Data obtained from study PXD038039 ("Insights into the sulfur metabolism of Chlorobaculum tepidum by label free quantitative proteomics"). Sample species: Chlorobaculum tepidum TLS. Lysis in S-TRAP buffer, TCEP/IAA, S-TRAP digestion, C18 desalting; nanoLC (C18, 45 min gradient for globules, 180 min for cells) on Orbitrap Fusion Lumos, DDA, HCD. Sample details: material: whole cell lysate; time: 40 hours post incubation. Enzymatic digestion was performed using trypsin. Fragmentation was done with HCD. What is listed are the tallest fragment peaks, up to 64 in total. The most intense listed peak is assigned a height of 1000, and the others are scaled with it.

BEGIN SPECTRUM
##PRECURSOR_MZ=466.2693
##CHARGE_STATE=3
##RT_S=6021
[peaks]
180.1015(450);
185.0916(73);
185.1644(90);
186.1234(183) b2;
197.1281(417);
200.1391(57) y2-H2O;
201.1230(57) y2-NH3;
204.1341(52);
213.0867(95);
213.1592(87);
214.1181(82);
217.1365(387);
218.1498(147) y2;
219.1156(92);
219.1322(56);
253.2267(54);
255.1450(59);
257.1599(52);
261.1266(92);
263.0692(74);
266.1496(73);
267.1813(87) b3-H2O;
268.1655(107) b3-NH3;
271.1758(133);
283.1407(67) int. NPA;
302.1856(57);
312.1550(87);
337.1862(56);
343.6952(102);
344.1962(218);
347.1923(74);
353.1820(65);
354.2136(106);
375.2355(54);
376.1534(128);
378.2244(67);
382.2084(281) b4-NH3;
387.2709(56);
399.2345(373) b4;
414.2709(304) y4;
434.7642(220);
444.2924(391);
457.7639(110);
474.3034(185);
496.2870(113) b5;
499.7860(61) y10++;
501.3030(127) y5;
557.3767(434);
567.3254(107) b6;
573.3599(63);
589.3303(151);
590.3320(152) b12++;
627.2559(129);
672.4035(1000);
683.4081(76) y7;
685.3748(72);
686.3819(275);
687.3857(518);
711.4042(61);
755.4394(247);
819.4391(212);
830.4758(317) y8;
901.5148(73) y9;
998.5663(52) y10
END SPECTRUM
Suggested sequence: GKVNPAFS[-18.0106]LSPVAK - probable
Protein: Phosphoglycerate kinase (pgk, Q8KAE1); Observed mass: 1395.786 Da; Residues the ladder does not order: G1-K2, V3-N4, S8-L9, P11-V12, A13-K14